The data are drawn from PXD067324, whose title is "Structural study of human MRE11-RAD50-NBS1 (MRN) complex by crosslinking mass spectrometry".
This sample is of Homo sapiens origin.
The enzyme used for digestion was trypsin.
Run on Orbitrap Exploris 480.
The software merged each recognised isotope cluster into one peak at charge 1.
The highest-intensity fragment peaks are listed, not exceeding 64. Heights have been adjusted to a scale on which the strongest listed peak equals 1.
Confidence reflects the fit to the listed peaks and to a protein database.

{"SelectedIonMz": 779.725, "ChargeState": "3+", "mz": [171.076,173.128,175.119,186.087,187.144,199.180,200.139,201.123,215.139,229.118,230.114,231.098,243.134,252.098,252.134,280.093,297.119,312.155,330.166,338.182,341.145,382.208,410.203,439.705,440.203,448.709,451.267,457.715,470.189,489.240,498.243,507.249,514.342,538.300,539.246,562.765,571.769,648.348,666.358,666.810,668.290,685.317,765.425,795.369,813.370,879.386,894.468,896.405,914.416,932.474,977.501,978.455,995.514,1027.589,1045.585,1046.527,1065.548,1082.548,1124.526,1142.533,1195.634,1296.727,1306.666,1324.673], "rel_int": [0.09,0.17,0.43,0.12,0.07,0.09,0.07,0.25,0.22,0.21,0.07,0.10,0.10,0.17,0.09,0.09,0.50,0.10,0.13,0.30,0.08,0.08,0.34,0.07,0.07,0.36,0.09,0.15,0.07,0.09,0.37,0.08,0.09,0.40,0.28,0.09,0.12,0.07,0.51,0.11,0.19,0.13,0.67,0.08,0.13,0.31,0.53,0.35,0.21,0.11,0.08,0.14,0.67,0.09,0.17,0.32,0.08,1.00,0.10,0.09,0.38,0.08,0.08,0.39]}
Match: [Carbamidomethyl]-QQLEEQTVELSTEVQSLYR 30% or something unlisted 70%
Precursor neutral mass: 2336.153 Da
Annotation:
- 1082.548: y9
- 995.514: y8
- 765.425: y6
- 894.468: y7
- 666.358: y5
- 297.119: b2-NH3
- 175.119: y1
- 538.300: y4
- 1324.673: y11
- 1195.634: y10
- 896.405: b7-H2O
- 410.203: b3-NH3
- 338.182: y2
- 539.246: b4-NH3
- 201.123: int(TV)
- 215.139: int(LE-CO)
- 914.416: b7
- 229.118: int(VE)
- 668.290: b5-NH3
- 173.128: int(TV-CO)
- 330.166: int(TVE)
- 685.317: b5
- 813.370: b6
- 186.087: b1
- 243.134: int(LE)
- 312.155: int(TVE-H2O)
- 1124.526: b9-H2O
- 231.098: int(TE)
- 1142.533: b9
- 451.267: y3
- 1306.666: y11-H2O
- 977.501: y8-H2O
- 795.369: b6-H2O
- 230.114: int(QT)
- 648.348: y5-H2O